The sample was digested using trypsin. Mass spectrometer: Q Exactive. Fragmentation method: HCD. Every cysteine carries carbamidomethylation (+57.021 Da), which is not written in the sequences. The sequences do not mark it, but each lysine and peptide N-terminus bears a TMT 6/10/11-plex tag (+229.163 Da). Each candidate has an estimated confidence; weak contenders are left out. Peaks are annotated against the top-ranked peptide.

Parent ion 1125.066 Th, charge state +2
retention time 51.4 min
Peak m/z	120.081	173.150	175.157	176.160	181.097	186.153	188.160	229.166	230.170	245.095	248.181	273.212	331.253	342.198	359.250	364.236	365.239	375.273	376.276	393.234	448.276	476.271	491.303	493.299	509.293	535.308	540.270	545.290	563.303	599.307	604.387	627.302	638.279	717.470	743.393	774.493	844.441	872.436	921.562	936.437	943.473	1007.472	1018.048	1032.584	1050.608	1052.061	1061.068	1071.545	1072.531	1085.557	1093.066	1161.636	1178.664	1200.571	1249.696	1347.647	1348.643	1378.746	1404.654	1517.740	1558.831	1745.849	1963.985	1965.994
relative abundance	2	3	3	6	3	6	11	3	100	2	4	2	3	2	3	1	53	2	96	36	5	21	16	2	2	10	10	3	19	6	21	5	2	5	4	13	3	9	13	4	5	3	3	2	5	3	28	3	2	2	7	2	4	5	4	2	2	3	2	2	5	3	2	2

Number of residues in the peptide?
15 amino acid residues.

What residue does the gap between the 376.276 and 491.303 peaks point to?
Between the peaks lies a gap of 115.027, matching aspartate (D), for which the residue mass is 115.027.

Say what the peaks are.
[(230.170, "tag ion"), (376.276, "y1"), (365.239, "a1"), (393.234, "b1"), (604.387, "y3"), (476.271, "b2-CH4SO"), (563.303, "b3-CH4SO"), (491.303, "y2"), (774.493, "y5"), (921.562, "y6"), (540.270, "b2"), (1093.066, "parent-CH4SO²⁺"), (599.307, "a3"), (1050.608, "y7"), (717.470, "y4"), (1558.831, "y12-CH4SO"), (627.302, "b3"), (1249.696, "y9"), (1178.664, "y8"), (936.437, "b6-CH4SO"), (359.250, "y1-NH3"), (1378.746, "y10"), (1007.472, "b7-CH4SO"), (1161.636, "y8-NH3"), (120.081, "Imm-F"), (245.095, "internal PM(+15.99)")]

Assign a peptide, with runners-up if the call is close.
{"YM(+15.99)SPM(+15.99)EAQEFGILDK": "very high"}